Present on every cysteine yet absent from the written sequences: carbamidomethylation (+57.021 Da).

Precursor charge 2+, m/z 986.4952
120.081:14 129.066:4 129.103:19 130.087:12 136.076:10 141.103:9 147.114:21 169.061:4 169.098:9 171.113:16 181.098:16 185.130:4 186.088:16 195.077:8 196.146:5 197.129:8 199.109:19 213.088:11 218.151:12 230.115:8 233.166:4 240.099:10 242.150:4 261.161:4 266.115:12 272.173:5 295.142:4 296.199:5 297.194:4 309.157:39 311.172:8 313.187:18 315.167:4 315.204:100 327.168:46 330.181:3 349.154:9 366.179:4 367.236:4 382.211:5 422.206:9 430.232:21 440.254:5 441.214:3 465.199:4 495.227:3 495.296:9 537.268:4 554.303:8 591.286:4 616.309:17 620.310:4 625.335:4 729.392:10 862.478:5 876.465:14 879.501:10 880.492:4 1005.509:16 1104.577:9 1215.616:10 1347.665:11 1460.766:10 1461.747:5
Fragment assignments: 147.114 -> y1, 218.151 -> y2, 315.204 -> y3, 430.232 -> y4, 616.309 -> y5, 729.392 -> y6, 876.465 -> y7, 1005.509 -> y8, 1104.577 -> y9, 129.103 -> y1-H2O, 130.087 -> y1-NH3, 297.194 -> y3-H2O, 240.099 -> b2-H2O, 230.115 -> a2, 327.168 -> a3, 141.103 -> int. PA-CO, 169.098 -> int. PA, 171.113 -> int. AV, 186.088 -> int. NA, 213.088 -> int. DP, 233.166 -> int. FL-CO, 242.150 -> int. QL, 261.161 -> int. FL, 120.081 -> immonium F
Candidates: {"(+42.01)-TNPSQLNAVEFLWDPAK": "99%"}
Theoretical neutral mass: 1970.9738 Da
Mass error: +1.0 ppm
Backbone bonds with an ion: 9 of 16
Protein: Upstream-binding protein 1 (UBP1, Q9NZI7)
Position in protein: 162-178
Species: Homo sapiens
Observed mass: 1970.976 Da
Residues whose order the peaks leave open: T1-A8

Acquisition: The biological material was derived from Homo sapiens. For digestion, trypsin was used. Peptides were fragmented with HCD.